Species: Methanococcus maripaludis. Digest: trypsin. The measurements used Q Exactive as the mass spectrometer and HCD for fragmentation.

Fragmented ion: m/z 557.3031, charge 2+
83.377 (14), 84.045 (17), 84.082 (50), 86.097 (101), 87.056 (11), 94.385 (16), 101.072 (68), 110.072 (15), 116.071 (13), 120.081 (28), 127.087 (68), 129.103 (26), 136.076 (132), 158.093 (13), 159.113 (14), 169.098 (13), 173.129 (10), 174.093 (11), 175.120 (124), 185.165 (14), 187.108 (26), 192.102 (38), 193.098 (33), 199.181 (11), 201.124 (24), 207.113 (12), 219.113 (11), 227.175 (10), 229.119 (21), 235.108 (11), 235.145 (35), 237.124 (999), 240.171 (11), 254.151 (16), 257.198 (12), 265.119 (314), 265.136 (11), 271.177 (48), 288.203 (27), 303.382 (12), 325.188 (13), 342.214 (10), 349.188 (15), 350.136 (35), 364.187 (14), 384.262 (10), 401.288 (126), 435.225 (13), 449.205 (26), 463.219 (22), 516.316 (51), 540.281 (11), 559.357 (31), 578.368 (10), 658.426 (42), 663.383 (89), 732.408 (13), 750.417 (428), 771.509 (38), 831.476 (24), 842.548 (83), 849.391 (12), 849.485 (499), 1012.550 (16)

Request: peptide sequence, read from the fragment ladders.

The precursor at m/z 557.3031 with charge 2+ has a neutral mass of 1112.592 Da.

y series from the C-terminal end, starting value H2O + H+ (19.018):
y1 175.120: +156.102 = R
y2 288.203: +113.083 = L/I
y3 401.288: +113.085 = L/I
y4 516.316: +115.028 = D
y5 663.383: +147.067 = F
y6 750.417: +87.034 = S
y7 849.485: +99.068 = V
y8 1012.550: +163.065 = Y
Taking the last y ion from MH+ leaves 101.05 = T

Beginning at a proton (1.007), read the b ions from the N-terminus:
b2 265.119: +264.112 = perhaps T + Y (order unknown)
b3 364.187: +99.068 = V

We match the spectrum to TYVSFDIIR, calculated mass 1112.587 Da. The steps do not tell L from I, so the letters chosen there are not shown by the ladders.

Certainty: very strong, 99%
Explained peaks:
175.120,y1
288.203,y2
401.288,y3
516.316,y4
663.383,y5
750.417,y6
849.485,y7
1012.550,y8
265.119,b2
364.187,b3
158.093,y1-NH3
271.177,y2-NH3
384.262,y3-NH3
732.408,y6-H2O
831.476,y7-H2O
237.124,a2
159.113,internal VS-CO
169.098,internal VS-H2O
187.108,internal VS
199.181,internal II-CO
201.124,internal DI-CO
207.113,internal SF-CO
227.175,internal II
229.119,internal DI
235.108,internal SF
350.136,internal SFD
449.205,internal VSFD
463.219,internal SFDI
86.097,imm. L/I
120.081,imm. F
136.076,imm. Y